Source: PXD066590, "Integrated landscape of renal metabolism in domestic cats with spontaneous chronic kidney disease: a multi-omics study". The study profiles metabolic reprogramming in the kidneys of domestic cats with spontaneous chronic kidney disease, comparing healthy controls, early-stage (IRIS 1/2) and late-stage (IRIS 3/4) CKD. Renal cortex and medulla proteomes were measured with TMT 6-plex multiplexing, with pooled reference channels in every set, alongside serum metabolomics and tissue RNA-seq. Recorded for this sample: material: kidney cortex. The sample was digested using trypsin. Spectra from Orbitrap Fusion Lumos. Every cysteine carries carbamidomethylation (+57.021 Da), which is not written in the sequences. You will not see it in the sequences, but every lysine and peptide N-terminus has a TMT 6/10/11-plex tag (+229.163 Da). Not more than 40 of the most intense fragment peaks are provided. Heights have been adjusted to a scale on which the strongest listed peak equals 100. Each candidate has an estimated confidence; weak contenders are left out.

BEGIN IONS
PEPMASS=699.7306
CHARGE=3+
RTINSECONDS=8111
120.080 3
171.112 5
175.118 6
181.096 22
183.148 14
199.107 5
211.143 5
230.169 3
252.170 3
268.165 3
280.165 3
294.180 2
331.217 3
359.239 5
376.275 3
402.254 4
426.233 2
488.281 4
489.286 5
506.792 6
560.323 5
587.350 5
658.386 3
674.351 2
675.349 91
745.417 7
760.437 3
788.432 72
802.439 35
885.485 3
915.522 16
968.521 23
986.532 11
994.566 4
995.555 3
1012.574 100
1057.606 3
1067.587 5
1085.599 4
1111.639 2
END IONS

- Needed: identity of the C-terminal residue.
  R (arginine).

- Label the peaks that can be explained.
  m/z 175.118: y1
m/z 359.239: y3
m/z 488.281: y4
m/z 587.350: y5
m/z 294.180: y5^2
m/z 658.386: y6
m/z 745.417: y7
m/z 802.439: y8
m/z 915.522: y9
m/z 1012.574: y10
m/z 506.792: y10^2
m/z 1111.639: y11
m/z 331.217: b1
m/z 402.254: b2
m/z 489.286: b3
m/z 560.323: b4
m/z 675.349: b5
m/z 788.432: b6
m/z 885.485: b7
m/z 986.532: b8
m/z 1085.599: b9
m/z 994.566: y10-H2O
m/z 995.555: y10-NH3
m/z 968.521: b8-H2O
m/z 1067.587: b9-H2O
m/z 760.437: a6
m/z 1057.606: a9
m/z 171.112: internal LG
m/z 181.096: internal PT-H2O
m/z 183.148: internal LP-CO
m/z 199.107: internal PT
m/z 211.143: internal LP
m/z 268.165: internal PLG
m/z 426.233: internal PLGSA
m/z 230.169: whole tag

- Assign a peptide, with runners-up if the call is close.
  TASADLPTVPLGSAVEAIR
Est. probability: 99%

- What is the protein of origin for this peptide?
  MICOS complex subunit MIC60 (IMMT, A0ABI7VZU1), residues 581 to 599.

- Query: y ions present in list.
  y1, y3, y4, y5, y6, y7, y8, y9, y10 and y11.

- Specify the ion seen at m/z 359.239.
  The ion observed at m/z 359.239 is y3. It represents the last 3 residues (AIR), charge 1+.